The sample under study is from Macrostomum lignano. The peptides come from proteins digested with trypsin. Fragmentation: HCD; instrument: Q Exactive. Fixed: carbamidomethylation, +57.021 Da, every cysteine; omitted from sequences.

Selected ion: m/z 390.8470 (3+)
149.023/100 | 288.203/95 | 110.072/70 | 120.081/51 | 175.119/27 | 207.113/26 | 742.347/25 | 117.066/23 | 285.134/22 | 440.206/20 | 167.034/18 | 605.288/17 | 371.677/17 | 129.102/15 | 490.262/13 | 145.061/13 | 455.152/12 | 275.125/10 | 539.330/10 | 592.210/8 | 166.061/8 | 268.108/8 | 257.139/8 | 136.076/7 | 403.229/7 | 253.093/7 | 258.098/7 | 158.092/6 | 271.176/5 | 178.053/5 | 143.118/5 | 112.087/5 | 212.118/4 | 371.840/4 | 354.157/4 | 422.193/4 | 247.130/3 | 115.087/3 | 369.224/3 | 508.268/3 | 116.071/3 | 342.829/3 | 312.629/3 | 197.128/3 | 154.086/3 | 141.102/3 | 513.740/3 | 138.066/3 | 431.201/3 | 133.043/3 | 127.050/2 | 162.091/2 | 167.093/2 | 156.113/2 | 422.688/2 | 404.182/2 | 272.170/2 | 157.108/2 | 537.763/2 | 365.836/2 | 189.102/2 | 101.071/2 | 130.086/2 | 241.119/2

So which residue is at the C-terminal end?
Arginine, symbol R.

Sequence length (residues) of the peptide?
A total of 10 residues.

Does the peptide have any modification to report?
No, none.

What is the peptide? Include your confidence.
GSFHHDSDLR 99%

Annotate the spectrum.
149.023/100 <?> | 288.203/95 <y(2)> | 110.072/70 <Imm-H> | 120.081/51 <Imm-F> | 175.119/27 <y(1)> | 207.113/26 <?> | 742.347/25 <y(6)> | 117.066/23 <a(2)> | 285.134/22 <int(FH)> | 440.206/20 <y(7)^2> | 167.034/18 <?> | 605.288/17 <y(5)> | 371.677/17 <y(6)^2> | 129.102/15 <?> | 490.262/13 <y(4)> | 145.061/13 <b(2)> | 455.152/12 <int(HDSD)> | 275.125/10 <int(HH)> | 539.330/10 <?> | 592.210/8 <?> | 166.061/8 <?> | 268.108/8 <?> | 257.139/8 <int(FH-28)> | 136.076/7 <?> | 403.229/7 <y(3)> | 253.093/7 <int(HD)> | 258.098/7 <?> | 158.092/6 <y(1)-17> | 271.176/5 <y(2)-17> | 178.053/5 <?> | 143.118/5 <?> | 112.087/5 <Imm-R-17> | 212.118/4 <?> | 371.840/4 <y(9)^3> | 354.157/4 <?> | 422.193/4 <int(FHH)> | 247.130/3 <int(HH-28)> | 115.087/3 <?> | 369.224/3 <?> | 508.268/3 <?> | 116.071/3 <?> | 342.829/3 <y(8)^3> | 312.629/3 <?> | 197.128/3 <?> | 154.086/3 <?> | 141.102/3 <?> | 513.740/3 <y(8)^2> | 138.066/3 <?> | 431.201/3 <y(7)-18^2> | 133.043/3 <?> | 127.050/2 <b(2)-18> | 162.091/2 <?> | 167.093/2 <?> | 156.113/2 <?> | 422.688/2 <?> | 404.182/2 <?> | 272.170/2 <?> | 157.108/2 <y(1)-18> | 537.763/2 <?> | 365.836/2 <?> | 189.102/2 <?> | 101.071/2 <?> | 130.086/2 <?> | 241.119/2 <?>